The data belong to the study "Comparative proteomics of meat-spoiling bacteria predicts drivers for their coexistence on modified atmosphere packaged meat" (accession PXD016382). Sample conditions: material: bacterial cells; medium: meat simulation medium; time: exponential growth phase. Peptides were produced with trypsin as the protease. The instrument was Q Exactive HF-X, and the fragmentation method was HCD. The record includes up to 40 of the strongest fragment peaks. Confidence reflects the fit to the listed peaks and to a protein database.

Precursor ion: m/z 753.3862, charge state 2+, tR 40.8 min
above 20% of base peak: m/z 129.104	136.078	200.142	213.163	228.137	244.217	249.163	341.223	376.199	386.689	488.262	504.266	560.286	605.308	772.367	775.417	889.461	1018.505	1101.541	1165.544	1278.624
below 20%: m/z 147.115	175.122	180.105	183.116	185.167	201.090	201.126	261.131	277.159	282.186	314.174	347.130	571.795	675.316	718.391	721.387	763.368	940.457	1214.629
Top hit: NLLM[Oxidation]ENGITQSNR (confidence 0.99)
Calculated mass: 1504.7304 Da; Error: +18.2 ppm; Share of listed intensity explained: 63%; Backbone bonds with an ion: 9 of 12; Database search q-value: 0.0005
Matched peaks: a2 = 200.142, b2 = 228.137, y9 = 1018.505, y5 = 605.308, b3 = 341.223, y10 = 1165.544, y7 = 775.417, y8 = 889.461, y10-CH4SO = 1101.541, y3 = 376.199, y11 = 1278.624, b4 = 488.262, y1 = 175.122, y11-CH4SO = 1214.629, parent-CH4SO^2+ = 721.387, internal LM[Oxidation] = 261.131, y6 = 718.391